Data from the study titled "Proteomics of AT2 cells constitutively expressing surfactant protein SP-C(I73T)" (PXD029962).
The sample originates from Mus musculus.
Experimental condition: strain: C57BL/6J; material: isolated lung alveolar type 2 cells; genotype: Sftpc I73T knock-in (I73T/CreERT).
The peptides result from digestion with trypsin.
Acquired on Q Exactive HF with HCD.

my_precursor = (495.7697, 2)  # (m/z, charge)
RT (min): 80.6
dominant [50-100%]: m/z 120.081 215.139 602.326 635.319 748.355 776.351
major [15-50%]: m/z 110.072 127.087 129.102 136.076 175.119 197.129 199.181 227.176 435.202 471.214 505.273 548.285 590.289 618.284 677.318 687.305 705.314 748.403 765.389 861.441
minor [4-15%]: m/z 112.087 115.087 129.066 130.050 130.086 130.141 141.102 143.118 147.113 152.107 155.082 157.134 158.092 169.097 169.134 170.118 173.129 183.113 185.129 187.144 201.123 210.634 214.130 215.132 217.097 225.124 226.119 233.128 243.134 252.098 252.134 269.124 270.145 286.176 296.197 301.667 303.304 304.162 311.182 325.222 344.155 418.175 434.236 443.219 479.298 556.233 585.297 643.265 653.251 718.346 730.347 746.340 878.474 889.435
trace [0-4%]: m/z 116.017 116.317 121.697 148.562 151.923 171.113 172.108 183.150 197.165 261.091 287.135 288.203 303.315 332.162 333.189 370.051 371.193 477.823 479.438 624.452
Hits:
1) EIISLMER	confident
PTMs: none
Chemical formula: C42H75N11O14S
Calculated monoisotopic mass: 989.5216 Da
Bonds covered: 6 of 7
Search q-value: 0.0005
Source protein: Receptor-interacting serine/threonine-protein kinase 1 (Ripk1, Q60855)
Residues: 260-267
Neutral mass: 989.525 Da
Stretches of unproven order: E1-I2
Ions assigned: imm(R-NH3) = 112.087 | y1-NH3 = 158.092 | y1 = 175.119 | a2 = 215.139 | b2-H2O = 225.124 | b2 = 243.134 | y2-NH3 = 287.135 | y2 = 304.162 | SLM internal = 332.162 | y3-NH3 = 418.175 | y3 = 435.202 | y4 = 548.285 | y5 = 635.319 | y6 = 748.403